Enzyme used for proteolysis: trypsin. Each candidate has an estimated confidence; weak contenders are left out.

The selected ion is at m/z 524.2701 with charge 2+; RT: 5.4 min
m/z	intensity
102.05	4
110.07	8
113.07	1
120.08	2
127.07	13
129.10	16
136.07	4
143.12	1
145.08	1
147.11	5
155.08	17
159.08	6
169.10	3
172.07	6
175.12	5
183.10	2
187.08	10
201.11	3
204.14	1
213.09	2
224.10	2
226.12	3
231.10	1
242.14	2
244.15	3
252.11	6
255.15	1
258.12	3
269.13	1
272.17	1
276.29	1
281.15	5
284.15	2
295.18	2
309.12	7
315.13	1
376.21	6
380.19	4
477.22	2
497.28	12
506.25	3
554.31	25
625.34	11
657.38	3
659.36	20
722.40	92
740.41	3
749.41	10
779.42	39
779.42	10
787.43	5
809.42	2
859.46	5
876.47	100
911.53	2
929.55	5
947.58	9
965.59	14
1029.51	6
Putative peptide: GNPGPAGPAGPR (prob. 99%)
Mods: none
Elemental formula: C44H70N16O14
Monoisotopic mass: 1046.5257 Da
Matched intensity: 58%
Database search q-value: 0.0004
Precursor neutral mass: 1046.526 Da
Fragment annotation: 175.12 -> y1; 272.17 -> y2; 497.28 -> y5; 554.31 -> y6; 625.34 -> y7; 722.40 -> y8; 779.42 -> y9; 876.47 -> y10; 172.07 -> b2; 269.13 -> b3; 255.15 -> y2-NH3; 309.12 -> b4-NH3; 477.22 -> b6-NH3; 169.10 -> int(PA); 226.12 -> int(GPA); 380.19 -> int(PGPAG)